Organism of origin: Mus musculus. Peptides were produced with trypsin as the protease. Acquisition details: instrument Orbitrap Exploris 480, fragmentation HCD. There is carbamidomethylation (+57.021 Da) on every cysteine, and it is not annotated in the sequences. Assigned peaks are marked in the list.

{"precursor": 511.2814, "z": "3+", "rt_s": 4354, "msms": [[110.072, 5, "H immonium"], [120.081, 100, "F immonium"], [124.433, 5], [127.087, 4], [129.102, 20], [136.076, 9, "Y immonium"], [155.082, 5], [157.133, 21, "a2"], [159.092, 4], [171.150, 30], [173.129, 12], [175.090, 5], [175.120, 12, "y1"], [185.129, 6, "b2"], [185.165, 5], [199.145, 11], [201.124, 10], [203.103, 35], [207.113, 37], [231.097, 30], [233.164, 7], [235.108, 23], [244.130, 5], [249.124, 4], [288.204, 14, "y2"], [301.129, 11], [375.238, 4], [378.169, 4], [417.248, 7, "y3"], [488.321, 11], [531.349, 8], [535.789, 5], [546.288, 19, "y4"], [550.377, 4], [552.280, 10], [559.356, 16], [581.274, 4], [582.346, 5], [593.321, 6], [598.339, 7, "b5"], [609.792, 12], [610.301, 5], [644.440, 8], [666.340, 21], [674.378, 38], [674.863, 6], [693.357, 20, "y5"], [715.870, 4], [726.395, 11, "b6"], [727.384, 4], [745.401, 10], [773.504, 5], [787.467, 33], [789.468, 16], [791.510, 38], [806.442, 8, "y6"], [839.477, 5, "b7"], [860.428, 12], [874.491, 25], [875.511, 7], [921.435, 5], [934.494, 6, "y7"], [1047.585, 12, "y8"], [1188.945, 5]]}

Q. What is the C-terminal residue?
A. Arginine, R.

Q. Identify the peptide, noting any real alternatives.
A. AIYHLQLFEELR, probability 99%

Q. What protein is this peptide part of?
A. Pyruvate kinase PKM (Pkm, P52480), residues 388 to 399.

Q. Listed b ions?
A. b2, b5, b6 and b7.